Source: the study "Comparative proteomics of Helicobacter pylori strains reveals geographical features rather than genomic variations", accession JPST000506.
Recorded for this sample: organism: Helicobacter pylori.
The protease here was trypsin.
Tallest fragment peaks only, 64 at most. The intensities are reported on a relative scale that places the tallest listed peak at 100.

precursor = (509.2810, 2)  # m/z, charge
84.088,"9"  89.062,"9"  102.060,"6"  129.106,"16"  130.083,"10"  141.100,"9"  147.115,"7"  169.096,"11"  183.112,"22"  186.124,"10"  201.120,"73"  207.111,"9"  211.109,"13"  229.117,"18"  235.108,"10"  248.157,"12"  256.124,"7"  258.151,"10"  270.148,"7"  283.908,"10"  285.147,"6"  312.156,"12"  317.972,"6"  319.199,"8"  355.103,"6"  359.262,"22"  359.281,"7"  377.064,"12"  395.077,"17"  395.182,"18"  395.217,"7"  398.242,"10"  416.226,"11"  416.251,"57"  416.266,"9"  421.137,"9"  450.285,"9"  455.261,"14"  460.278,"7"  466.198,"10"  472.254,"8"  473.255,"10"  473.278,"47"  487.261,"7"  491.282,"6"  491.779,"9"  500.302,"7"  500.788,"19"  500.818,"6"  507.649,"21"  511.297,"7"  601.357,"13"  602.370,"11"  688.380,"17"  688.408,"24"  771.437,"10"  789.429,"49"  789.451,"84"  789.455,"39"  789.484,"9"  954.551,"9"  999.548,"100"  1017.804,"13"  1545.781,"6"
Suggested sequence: EVTSK[Carbamidomethyl]PATK
Match confidence: more likely than not
Neutral mass: 1016.547 Da
Fragment ions: y1 = 147.115, a2 = 201.120, b2-H2O = 211.109, b2 = 229.117, y2 = 248.157, internal-PAT = 270.148, b3-H2O = 312.156, y3 = 319.199, y4-H2O = 398.242, y4 = 416.251, internal-K[Carbamidomethyl]PAT = 455.261, y5 = 601.357, y6 = 688.408, y7-H2O = 771.437, y7 = 789.451